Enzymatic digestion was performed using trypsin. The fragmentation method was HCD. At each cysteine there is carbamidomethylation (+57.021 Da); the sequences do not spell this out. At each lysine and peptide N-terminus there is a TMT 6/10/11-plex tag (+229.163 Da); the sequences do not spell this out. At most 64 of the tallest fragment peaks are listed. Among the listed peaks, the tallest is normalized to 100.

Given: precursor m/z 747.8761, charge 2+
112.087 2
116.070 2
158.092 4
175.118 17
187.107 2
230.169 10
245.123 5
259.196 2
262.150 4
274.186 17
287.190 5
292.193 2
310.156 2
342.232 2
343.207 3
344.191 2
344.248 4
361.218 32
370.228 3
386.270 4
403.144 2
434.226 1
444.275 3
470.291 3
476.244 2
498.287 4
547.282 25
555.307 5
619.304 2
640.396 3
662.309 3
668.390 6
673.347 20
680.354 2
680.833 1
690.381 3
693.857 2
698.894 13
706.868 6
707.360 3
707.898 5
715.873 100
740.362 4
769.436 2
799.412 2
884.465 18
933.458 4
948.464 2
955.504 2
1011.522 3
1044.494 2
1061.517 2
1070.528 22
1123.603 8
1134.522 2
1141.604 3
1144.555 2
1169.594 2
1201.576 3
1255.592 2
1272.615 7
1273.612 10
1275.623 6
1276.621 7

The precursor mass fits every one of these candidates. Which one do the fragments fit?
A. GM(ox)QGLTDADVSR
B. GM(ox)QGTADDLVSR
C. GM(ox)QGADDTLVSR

A fits best.

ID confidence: very strong, 99%
Interpreted peaks: y1 +R at 175.118 | y2 +S at 262.150 | y3 +V at 361.218 | y4 +D at 476.244 | y5 +A at 547.282 | y6 +D at 662.309 | y9 +GLT at 933.458 | y10 +Q at 1061.517 | b1 +G at 287.190 | b2 +M(ox) at 434.226 | b4 +QG at 619.304 | b7 +LTD at 948.464 | b9 +AD at 1134.522 | y1-NH3 at 158.092 | y2-NH3 at 245.123 | y3-H2O at 343.207 | y3-NH3 at 344.191 | y10-NH3 at 1044.494 | y11-CH4SO at 1144.555 | b2-CH4SO at 370.228 | b3-CH4SO at 498.287 | b4-CH4SO at 555.307 | b5-CH4SO at 668.390 | b6-CH4SO at 769.436 | b7-CH4SO at 884.465 | b8-CH4SO at 955.504 | b9-CH4SO at 1070.528 | b10-CH4SO at 1169.594 | a1 at 259.196 | p-CH4SO^2 at 715.873 | internal-TDAD at 403.144 | imm R-NH3 at 112.087 | whole tag at 230.169